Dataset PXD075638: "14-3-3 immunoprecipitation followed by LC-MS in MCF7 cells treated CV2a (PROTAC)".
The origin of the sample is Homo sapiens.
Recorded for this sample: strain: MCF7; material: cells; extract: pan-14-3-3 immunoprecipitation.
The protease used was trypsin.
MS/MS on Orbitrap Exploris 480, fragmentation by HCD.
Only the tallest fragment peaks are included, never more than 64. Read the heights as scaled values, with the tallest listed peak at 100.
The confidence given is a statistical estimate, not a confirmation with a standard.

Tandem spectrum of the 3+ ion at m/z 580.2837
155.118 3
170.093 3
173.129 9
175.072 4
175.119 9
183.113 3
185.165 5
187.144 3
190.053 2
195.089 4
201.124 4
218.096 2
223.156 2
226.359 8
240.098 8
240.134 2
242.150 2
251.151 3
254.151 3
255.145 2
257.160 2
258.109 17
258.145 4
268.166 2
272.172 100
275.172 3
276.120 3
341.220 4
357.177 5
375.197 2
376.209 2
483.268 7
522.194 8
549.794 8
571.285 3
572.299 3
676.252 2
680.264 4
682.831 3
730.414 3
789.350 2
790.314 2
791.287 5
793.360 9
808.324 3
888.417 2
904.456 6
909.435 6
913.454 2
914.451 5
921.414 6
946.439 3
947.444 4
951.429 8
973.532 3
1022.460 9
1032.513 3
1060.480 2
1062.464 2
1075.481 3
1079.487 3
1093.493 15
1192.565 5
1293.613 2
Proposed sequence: SSTVATLQGTPDHGDPR
Reliability: near certain, 99%
Modified residues: none
Molecular formula: C71H115N23O28
Theoretical neutral mass: 1737.8282 Da
Precursor error: +0.6 ppm
Cleavages seen: 10 of 16
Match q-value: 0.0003
Protein's organism: Homo sapiens
Observed mass: 1737.829 Da
Order taken from the database: G9-T10, P11-D15
Matched peaks:
272.17  y_2
258.11  b_3-18
173.13  int TV-28
175.12  y_1
793.36  y_7
522.19  int PDHGD
951.43  y_9
1192.57  y_11
357.18  b_4-18
201.12  int TV
175.07  b_2
195.09  int HG
183.11  int TV-18
682.83  y_13^2+
1079.49  y_10
276.12  b_3
242.15  int LQ
255.15  y_2-17
1293.61  y_12
1062.46  y_10-17